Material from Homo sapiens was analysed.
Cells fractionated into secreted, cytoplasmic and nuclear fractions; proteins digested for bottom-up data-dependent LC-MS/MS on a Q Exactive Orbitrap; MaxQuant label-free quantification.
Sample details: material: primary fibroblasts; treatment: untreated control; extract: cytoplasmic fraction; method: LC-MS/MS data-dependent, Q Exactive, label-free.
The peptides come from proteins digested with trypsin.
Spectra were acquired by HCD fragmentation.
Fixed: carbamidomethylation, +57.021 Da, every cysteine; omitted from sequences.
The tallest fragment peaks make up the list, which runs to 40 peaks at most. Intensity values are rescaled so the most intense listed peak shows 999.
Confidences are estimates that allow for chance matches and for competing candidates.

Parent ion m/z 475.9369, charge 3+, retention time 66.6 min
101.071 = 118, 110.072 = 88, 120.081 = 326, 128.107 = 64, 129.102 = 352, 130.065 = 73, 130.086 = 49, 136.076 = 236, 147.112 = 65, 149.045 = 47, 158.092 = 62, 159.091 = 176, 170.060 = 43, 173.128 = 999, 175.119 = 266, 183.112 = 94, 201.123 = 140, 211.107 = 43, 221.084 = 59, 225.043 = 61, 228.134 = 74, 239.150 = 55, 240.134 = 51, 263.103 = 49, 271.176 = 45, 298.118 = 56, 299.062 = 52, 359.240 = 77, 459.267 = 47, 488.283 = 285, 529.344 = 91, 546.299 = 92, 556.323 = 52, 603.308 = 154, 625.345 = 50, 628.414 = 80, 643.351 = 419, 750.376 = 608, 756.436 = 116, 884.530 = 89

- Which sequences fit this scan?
  LNWQKLPSNVAR (almost certain, 99%)

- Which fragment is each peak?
  y1 at 175.119; y4 at 459.267; y5 at 546.299; y6 at 643.351; y7 at 756.436; y8 at 884.530; b2 at 228.134; y1-17 at 158.092; y6-18 at 625.345; b2-17 at 211.107; internal WQKL at 556.323; immonium Q at 101.071; immonium W at 159.091

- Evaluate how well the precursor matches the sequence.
  The calculated m/z is 475.9369, so the error is 0.0 ppm.

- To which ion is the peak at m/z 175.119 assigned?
  m/z 175.119 is y1: the last residue (R), charge 1+.